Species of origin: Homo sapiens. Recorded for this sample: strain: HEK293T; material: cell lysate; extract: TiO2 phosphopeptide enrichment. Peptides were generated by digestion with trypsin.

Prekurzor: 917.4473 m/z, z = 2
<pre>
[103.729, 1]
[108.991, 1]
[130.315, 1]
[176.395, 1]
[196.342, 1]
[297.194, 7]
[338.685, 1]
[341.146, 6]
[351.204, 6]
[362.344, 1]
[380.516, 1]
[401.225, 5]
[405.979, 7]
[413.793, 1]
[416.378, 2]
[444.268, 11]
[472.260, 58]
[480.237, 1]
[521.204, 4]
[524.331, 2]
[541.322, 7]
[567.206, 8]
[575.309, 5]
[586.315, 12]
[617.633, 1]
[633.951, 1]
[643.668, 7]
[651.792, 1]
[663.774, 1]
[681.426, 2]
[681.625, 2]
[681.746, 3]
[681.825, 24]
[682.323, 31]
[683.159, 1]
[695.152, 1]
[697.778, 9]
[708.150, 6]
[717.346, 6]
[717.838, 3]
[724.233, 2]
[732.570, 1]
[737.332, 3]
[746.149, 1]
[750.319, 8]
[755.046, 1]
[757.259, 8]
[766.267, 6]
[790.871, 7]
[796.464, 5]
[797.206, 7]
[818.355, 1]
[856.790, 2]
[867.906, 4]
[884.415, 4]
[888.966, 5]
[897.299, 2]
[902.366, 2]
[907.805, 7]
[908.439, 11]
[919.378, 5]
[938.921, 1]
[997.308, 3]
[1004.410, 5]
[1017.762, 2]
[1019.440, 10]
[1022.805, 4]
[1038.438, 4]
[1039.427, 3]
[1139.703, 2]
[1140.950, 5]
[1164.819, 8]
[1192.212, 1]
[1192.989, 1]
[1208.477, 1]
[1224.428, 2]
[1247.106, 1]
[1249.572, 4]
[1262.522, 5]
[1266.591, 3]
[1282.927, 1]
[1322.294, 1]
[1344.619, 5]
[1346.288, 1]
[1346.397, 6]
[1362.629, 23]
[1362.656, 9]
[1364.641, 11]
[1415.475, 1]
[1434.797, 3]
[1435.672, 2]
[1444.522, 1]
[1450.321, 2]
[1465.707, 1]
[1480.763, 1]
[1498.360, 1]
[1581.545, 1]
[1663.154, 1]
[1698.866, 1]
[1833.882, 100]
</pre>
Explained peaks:
precursor 1833.882
b5 472.260
y11(2+)+i 682.323
y11(2+) 681.825
y11 1362.629
y5 586.315
precursor-H2O(2+) 908.439
y13(2+) 790.871
y12(2+) 717.346
int. PEN 341.146
b4 401.225
y11-H2O 1344.619
y7 796.464
b9 1038.438
Peptide: GPVFAPPY[+79.9663]EPLPENVK
Confidence: strong, 90%
Modified residues: phosphorylation on Y8
Molecular formula: C84H125N18O26P
Theoretical neutral mass: 1832.8750 Da
Share of listed intensity explained: 50%
Bonds covered: 5 of 15
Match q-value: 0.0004
Protein match: DNA topoisomerase 1 (TOP1, P11387)
Residues: 224-239
Organism: Homo sapiens
Residues the ladder does not order: G1-V3, P6-E9, P10-L11, P12-K16